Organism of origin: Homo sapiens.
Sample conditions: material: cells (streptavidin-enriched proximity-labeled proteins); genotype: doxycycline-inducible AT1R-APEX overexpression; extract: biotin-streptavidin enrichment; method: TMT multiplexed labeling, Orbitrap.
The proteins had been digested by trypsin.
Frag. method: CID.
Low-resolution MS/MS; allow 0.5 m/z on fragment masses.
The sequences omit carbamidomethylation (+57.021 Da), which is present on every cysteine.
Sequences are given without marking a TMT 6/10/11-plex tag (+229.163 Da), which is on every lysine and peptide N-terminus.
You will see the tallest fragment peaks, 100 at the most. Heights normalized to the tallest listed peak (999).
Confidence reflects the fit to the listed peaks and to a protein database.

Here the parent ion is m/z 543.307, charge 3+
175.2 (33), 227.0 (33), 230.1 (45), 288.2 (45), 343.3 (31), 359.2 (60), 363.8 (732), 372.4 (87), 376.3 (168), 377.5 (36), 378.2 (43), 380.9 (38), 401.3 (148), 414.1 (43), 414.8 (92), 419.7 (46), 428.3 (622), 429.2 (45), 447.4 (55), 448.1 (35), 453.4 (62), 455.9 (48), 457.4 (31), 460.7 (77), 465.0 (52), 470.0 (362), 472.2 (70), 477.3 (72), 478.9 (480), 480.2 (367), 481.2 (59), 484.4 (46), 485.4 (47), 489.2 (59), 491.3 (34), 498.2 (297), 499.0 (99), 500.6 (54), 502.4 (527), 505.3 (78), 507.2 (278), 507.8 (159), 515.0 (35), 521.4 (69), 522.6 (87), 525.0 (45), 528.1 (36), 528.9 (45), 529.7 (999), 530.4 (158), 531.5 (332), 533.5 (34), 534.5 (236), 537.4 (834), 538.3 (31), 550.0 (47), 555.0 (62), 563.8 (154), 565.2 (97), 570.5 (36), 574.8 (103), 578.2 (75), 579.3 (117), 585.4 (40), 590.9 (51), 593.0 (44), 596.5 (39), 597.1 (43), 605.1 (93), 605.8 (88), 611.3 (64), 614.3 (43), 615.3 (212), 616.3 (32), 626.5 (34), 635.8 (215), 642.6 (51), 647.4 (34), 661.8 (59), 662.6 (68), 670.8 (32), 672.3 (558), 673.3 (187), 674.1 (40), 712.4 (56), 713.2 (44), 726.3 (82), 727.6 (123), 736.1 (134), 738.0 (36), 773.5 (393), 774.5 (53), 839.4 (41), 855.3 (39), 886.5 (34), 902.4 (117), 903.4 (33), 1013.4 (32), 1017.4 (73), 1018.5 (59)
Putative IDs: {"IHMDETGLTILR": "secure"}
Mods: only the fixed ones
Formula: C68[13C]4H123N18[15N]O21S
Monoisotopic mass: 1626.8966 Da
Bond coverage: 11 of 11
Source protein: Protein unc-13 homolog B (UNC13B, O14795)
Organism: Homo sapiens
Precursor neutral mass: 1626.899 Da
Assignments:
175.2,y1
288.2,y2
343.3,b1
363.8,b4++
401.3,y3
428.3,b5++
478.9,b6++
480.2,b2
481.2,b2 isotope
498.2,b7-H2O++
502.4,y4
507.2,b7++
537.4,precursor-H2O+++
563.8,b8++
574.8,y10++
611.3,b3
615.3,y5
616.3,y5 isotope
672.3,y6
673.3,y6 isotope
726.3,b4
727.6,b11++
773.5,y7
774.5,y7 isotope
855.3,b5
902.4,y8
903.4,y8 isotope
1013.4,b7
1017.4,y9
1018.5,y9 isotope